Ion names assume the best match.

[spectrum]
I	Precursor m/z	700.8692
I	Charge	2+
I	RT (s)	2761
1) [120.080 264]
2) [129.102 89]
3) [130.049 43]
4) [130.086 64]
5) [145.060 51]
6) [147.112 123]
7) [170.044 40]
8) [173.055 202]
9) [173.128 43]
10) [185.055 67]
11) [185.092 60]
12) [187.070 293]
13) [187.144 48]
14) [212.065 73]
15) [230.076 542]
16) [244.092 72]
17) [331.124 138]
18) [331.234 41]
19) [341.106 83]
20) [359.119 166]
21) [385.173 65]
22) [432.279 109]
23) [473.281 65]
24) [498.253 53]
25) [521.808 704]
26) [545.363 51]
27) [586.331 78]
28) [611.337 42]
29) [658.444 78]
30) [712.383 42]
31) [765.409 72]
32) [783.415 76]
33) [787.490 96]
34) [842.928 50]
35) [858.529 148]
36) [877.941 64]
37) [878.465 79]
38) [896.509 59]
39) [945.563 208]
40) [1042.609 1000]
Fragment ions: y1 = 147.112; y3 = 331.234; y4 = 432.279; y5 = 545.363; y6 = 658.444; y7 = 787.490; y8 = 858.529; y9 = 945.563; y9(2+) = 473.281; y10 = 1042.609; y10(2+) = 521.808; y11(2+) = 586.331; b2 = 173.055; b3 = 230.076; b4 = 359.119; y1-H2O = 129.102; y1-NH3 = 130.086; b3-H2O = 212.065; b4-H2O = 341.106; a2 = 145.060; a4 = 331.124; internal PS = 185.092; internal GE = 187.070; internal GGE = 244.092; internal EPSA = 385.173; internal PSAEL = 498.253; internal PSAELL = 611.337
ID: DGGEPSAELLTAIK (confident)
PTMs: none
Chemical formula: C60H101N15O23
Calculated monoisotopic mass: 1399.7195 Da
Measured neutral mass: 1399.724 Da
Order not fixed by the main ion series: D1-G2, A12-I13

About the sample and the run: This one is from Caenorhabditis elegans. Sample conditions: material: embryos; treatment: heat stress (26 °C); extract: GFP-Trap immunoprecipitation. Proteolytic enzyme: trypsin. Mass spectrometer Orbitrap Exploris 480, fragmentation HCD.